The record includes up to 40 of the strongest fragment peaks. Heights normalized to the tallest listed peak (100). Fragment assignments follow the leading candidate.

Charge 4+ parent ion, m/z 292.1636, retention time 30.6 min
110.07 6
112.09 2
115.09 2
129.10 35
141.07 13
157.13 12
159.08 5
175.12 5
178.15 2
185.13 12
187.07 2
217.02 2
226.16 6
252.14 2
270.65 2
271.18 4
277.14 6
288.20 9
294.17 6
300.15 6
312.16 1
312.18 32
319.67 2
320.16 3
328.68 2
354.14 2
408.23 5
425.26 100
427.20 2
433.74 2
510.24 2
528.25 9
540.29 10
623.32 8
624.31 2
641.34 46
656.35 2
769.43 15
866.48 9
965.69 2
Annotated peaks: 288.20 [y2], 425.26 [y3], 540.29 [y4], 270.65 [y4++], 641.34 [y5], 769.43 [y6], 866.48 [y7], 433.74 [y7++], 185.13 [b2], 300.15 [b3], 271.18 [y2-NH3], 408.23 [y3-NH3], 623.32 [y5-H2O], 624.31 [y5-NH3], 157.13 [a2], 159.08 [AD-CO internal], 187.07 [AD internal], 226.16 [PK internal], 294.17 [HR internal], 354.14 [TDH internal], 510.24 [TDHR internal], 110.07 [imm. H], 112.09 [imm. R-NH3]
Likeliest peptide: IADPKTDHRL, probability 99%
Modified residues: none; Formula: C50H84N16O16; Calculated mass: 1164.6251 Da; Intensity explained: 69%; Bonds covered: 7 of 9; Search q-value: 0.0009; From protein: RNA transcription, translation and transport factor protein (RTRAF, Q9Y224); Protein's organism: Homo sapiens; Precursor neutral mass: 1164.625 Da

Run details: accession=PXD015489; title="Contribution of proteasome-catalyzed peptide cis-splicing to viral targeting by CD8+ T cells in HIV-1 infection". Sample origin: Homo sapiens. Recorded for this sample: strain: CD4.221 HLA-C*03:03 transfectant; material: B cell line cells; treatment: HIV-1 NL4-3 infection; extract: HLA class I-bound peptides (W6/32 immunoprecipitation). The peptides went into the measurement without being digested by a protease. Instrument used: Orbitrap Fusion Lumos.